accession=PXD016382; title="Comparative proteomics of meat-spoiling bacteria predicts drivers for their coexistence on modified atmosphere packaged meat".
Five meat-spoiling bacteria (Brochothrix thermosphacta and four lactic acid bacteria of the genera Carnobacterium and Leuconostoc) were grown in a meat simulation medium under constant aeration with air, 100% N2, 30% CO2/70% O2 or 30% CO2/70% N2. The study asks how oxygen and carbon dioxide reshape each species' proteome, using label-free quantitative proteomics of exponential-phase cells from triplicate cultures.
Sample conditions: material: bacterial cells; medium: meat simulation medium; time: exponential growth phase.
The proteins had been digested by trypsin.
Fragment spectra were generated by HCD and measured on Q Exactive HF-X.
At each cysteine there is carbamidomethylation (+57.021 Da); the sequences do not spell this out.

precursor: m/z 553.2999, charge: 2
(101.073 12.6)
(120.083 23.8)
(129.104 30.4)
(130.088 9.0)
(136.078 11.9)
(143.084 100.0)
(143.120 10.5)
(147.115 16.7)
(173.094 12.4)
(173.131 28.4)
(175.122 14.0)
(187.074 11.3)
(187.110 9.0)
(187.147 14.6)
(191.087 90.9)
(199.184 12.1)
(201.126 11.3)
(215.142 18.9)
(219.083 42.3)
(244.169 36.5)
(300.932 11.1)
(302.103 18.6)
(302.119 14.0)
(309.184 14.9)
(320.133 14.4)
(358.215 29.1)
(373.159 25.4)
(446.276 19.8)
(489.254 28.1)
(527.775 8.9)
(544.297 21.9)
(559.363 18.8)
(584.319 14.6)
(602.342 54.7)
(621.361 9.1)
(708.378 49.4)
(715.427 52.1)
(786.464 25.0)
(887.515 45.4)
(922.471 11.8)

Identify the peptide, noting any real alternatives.
SMTAILMNPK [99%]

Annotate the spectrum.
y1-H2O+ (129.104), y1-NH3+ (130.088), y1+ (147.115), TA internal (173.094), a2+ (191.087), b2+ (219.083), y2+ (244.169), b3-H2O+ (302.119), b3+ (320.133), y3+ (358.215), b4-H2O+ (373.159), y4+ (489.254), p-H2O++ (544.297), y5+ (602.342), y6+ (715.427), y7+ (786.464), y8+ (887.515)

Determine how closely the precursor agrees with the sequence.
Computed m/z 553.2908, giving +16.4 ppm error.

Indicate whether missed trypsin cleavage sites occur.
No.

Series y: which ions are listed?
y1, y2, y3, y4, y5, y6, y7 and y8.

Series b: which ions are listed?
b2 and b3.